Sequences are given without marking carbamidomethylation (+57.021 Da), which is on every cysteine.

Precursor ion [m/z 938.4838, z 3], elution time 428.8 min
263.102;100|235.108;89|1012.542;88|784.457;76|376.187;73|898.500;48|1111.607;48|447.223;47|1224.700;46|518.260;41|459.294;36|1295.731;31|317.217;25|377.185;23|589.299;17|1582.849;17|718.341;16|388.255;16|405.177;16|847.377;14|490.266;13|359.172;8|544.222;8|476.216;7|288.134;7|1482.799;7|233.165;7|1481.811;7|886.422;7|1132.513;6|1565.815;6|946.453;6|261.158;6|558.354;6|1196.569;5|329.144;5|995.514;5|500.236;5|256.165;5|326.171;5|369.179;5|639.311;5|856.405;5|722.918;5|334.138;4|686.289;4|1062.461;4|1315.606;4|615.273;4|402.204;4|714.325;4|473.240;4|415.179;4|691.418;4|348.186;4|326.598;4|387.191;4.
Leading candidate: DFIAAAEEVDAVTWALVNNPEVAAGLK (prob. 99%)
PTMs: none
Share of listed intensity explained: 85%
Fragment ions: 317.217 (y3), 388.255 (y4), 459.294 (y5), 784.457 (y8), 898.500 (y9), 1012.542 (y10), 1111.607 (y11), 1224.700 (y12), 1295.731 (y13), 1481.811 (y14), 1582.849 (y15), 263.102 (b2), 376.187 (b3), 447.223 (b4), 518.260 (b5), 589.299 (b6), 718.341 (b7), 847.377 (b8), 946.453 (b9), 1132.513 (b11), 995.514 (y10-NH3), 235.108 (a2), 490.266 (a5), 233.165 (internal FI-CO), 256.165 (internal IAA), 261.158 (internal FI), 288.134 (internal TW), 326.171 (internal PEV), 359.172 (internal TWA), 415.179 (internal EVDA)

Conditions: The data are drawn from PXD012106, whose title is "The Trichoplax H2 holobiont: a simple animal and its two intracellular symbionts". Source species: Trichoplax sp. H2. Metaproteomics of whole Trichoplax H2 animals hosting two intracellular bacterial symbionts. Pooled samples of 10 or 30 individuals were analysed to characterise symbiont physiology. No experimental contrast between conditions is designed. The sample: material: whole animals. Digestion: trypsin. Note that the data were acquired on Q Exactive with HCD fragmentation.